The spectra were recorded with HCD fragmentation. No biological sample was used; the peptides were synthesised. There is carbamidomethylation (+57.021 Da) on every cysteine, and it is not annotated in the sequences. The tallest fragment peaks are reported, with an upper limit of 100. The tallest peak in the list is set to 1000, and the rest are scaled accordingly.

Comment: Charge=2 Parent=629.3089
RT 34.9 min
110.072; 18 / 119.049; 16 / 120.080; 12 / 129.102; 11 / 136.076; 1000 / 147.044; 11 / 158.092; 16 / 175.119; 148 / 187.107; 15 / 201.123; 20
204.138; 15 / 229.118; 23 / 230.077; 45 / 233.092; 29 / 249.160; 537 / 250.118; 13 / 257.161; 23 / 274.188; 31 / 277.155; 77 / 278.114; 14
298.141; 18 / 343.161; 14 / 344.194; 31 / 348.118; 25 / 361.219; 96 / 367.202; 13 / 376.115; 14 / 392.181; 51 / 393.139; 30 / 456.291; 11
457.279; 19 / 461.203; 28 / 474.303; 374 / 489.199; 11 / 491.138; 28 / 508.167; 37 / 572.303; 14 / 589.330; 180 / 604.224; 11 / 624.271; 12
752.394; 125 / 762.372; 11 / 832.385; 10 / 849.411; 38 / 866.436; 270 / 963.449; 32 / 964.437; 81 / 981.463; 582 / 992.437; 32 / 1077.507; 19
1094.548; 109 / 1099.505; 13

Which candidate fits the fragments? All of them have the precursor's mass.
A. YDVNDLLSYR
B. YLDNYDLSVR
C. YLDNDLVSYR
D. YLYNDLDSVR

B - YLDNYDLSVR. Compare the matched b and y ions: 2 for A, 11 for B, 7 for C and 7 for D.

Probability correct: 0.99
Labelled peaks: 136.076 [imm. Y], 158.092 [y1-NH3], 175.119 [y1], 187.107 [int. SV], 201.123 [int. LS], 229.118 [int. LD], 230.077 [int. DN], 249.160 [a2], 250.118 [int. NY-CO], 257.161 [y2-NH3], 274.188 [y2], 277.155 [b2], 278.114 [int. NY], 343.161 [int. LDN], 344.194 [y3-NH3], 361.219 [y3], 392.181 [b3], 393.139 [int. DNY], 456.291 [y4-H2O], 457.279 [y4-NH3], 474.303 [y4], 489.199 [b4-NH3], 508.167 [int. DNYD], 572.303 [y5-NH3], 589.330 [y5], 752.394 [y6], 849.411 [y7-NH3], 866.436 [y7], 963.449 [y8-H2O], 964.437 [y8-NH3], 981.463 [y8], 1094.548 [y9]